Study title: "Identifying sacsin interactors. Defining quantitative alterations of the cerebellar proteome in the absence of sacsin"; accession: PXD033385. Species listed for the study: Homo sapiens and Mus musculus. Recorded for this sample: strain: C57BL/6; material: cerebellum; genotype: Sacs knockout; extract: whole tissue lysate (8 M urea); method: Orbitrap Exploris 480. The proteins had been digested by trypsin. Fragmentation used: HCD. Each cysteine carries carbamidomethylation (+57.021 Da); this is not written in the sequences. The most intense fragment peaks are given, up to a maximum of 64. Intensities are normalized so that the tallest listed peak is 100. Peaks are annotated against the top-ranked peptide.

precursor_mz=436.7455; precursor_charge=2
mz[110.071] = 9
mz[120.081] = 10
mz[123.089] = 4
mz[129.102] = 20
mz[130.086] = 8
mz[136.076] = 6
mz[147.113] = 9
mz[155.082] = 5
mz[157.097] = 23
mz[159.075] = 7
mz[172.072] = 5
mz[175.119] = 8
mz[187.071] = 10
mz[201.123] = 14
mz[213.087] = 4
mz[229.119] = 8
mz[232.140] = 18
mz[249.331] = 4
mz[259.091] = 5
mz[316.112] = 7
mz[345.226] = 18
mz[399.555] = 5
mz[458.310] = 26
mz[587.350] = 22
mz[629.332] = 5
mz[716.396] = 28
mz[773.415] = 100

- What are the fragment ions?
  y1 +R = 175.119, y2 +G = 232.140, y3 +L = 345.226, y4 +L = 458.310, y5 +E = 587.350, y6 +E = 716.396, y7 +G = 773.415, b2 +VG = 157.097, a2 = 129.102, internal-GE-CO = 159.075, internal-GE = 187.071, internal-EE = 259.091, internal-GEE = 316.112

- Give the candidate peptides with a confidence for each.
  VGEELLGR, very strong

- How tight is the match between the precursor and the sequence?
  Calculated m/z: 436.7454; error: +0.1 ppm.

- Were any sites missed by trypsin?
  There are none.